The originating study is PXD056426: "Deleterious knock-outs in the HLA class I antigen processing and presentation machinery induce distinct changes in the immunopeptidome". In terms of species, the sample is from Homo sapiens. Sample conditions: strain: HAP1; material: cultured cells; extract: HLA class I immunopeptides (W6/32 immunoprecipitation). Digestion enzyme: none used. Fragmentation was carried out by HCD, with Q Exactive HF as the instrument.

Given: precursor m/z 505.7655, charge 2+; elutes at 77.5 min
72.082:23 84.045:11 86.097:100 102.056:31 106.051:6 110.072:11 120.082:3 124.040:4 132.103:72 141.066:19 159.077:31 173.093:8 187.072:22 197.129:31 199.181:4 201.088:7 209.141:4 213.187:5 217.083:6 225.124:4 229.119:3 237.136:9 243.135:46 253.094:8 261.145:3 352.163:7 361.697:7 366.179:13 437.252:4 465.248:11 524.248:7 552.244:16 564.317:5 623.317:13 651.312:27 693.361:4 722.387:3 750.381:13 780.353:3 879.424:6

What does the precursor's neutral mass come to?
Multiplying (m/z − 1.00728) by 2 gives a neutral mass of 1009.516 Da.

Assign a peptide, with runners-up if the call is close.
GELDHVVEI (confidence 99%)

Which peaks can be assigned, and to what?
y1	132.103
y2	261.145
b2	187.072
b5	552.244
b6	651.312
b7	750.381
b8	879.424
y2-H2O	243.135
y6-H2O	693.361
a2	159.077
a5	524.248
a6	623.317
a7	722.387
int HV-CO	209.141
int LD	229.119
int HV	237.136
int DH	253.094
int DHV	352.163
int LDH	366.179
int LDHV	465.248
imm(V)	72.082
imm(E-H2O)	84.045
imm(L/I)	86.097
imm(E)	102.056
imm(H)	110.072

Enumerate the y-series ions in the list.
y1 and y2.

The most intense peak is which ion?
The ion imm(L/I) accounts for m/z 86.097: the immonium ion of leucine or isoleucine.

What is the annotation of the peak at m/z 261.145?
The m/z 261.145 peak is y2, meaning the last 2 residues (EI), charge 1+.

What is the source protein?
Cell division cycle-associated protein 4 (CDCA4, Q9BXL8), residues 229 to 237.